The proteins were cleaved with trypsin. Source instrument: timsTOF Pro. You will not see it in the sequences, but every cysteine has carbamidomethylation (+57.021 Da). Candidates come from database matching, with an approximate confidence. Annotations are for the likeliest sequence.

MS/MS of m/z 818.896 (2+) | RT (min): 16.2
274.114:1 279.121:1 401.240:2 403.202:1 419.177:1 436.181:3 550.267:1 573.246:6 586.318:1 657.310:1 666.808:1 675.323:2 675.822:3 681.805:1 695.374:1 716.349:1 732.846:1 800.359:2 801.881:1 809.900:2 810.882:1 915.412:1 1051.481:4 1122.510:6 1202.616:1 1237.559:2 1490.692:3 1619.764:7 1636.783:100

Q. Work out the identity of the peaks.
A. y3 = 436.181, y4 = 573.246, y6 = 800.359, y8 = 1051.481, y9 = 1122.510, y11++ = 675.323, b4 = 401.240, b6 = 586.318, b13 = 1490.692, y11-NH3++ = 666.808, y12-NH3++ = 716.349, b12-NH3++ = 657.310, prec-H2O++ = 809.900, prec = 1636.783, y11++ 13C = 675.822

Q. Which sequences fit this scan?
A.
1. TSVLNAHNQVHECK: 99%

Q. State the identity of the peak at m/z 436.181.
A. m/z: 436.181 | Ion: y3 | Description: the last 3 residues (ECK), charge 1+

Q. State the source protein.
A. BetA-family choline dehydrogenase (CCNA_01706, A0A0H3C822), residues 524 to 537.

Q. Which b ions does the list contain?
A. b4, b6 and b13.